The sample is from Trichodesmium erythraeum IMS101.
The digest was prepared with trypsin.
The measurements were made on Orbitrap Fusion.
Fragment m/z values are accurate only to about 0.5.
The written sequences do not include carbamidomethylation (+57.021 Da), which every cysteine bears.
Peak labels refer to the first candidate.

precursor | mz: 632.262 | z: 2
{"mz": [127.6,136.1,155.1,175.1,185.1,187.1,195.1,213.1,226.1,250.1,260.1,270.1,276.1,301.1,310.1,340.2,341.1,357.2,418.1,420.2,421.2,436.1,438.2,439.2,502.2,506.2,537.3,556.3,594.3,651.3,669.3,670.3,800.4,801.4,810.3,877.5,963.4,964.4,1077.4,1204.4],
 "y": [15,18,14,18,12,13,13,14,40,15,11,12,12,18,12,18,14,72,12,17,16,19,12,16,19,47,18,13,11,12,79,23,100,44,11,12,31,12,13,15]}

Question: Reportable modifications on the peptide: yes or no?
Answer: Negative.

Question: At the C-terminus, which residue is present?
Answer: R, arginine.

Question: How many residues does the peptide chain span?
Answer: A total of 10 residues.

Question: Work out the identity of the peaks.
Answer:
175.1 → y1+ +R
506.2 → y4+ +AME
669.3 → y5+ +Y
800.4 → y6+ +M
963.4 → y7+ +Y
1077.4 → y8+ +N
187.1 → b2+ +AD
301.1 → b3+ +N
418.1 → y3-NH3+
651.3 → y5-H2O+
436.1 → a4+
136.1 → imm(Y)
670.3 → y5+ 13C
801.4 → y6+ 13C
964.4 → y7+ 13C

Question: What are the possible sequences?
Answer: ADNYMYAMER (confident)